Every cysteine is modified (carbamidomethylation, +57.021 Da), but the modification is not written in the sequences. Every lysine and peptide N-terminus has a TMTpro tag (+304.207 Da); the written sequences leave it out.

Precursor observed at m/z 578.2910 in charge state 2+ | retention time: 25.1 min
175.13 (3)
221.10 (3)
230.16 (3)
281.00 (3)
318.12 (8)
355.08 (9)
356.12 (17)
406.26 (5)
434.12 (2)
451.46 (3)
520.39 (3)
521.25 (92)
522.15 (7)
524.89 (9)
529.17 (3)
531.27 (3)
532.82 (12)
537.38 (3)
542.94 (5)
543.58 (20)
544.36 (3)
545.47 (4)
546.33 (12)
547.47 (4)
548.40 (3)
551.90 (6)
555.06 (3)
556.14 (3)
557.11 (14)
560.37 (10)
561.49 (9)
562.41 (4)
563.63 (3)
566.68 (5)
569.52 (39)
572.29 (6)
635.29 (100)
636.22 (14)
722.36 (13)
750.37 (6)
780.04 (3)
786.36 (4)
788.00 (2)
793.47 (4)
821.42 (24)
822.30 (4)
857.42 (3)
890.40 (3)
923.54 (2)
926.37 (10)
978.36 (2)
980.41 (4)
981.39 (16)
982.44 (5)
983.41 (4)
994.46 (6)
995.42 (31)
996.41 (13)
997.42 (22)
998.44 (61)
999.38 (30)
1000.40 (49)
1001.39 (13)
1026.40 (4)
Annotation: y1 (175.13), b1 (406.26), y3 (434.12), b2 (521.25), b2 isotope (522.15), y4-NH3 (531.27), p-H2O^2 (569.52), y5 (635.29), y5 isotope (636.22), b4 (722.36), y6 (750.37), b5 (821.42), b5 isotope (822.30), b6 (981.39), b6 isotope (982.44)
Best candidate: TDSNVCR
Assignment confidence: 0.99
Monoisotopic mass: 1154.5675 Da
Error: -0.0 ppm
Bonds covered: 5 of 6
Protein: Zinc finger protein 639 (ZNF639, Q9UID6)
Residues: 230-236
Precursor neutral mass: 1154.567 Da
Order not shown by the fragments: S3-N4

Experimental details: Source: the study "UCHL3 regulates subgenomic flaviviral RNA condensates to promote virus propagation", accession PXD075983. Biological source: Homo sapiens. The sample: strain: HEK293; material: streptavidin pulldown of cell lysate; extract: biotinylated proteins (BASU proximity labelling, streptavidin enrichment); mixed conditions: ZIKV sfRNA-BoxB or control RNA motif, Zika virus or mock infection. Digested with trypsin. Which instrument and fragmentation? Q Exactive HF and CID. Fragment m/z values are accurate only to about 0.5.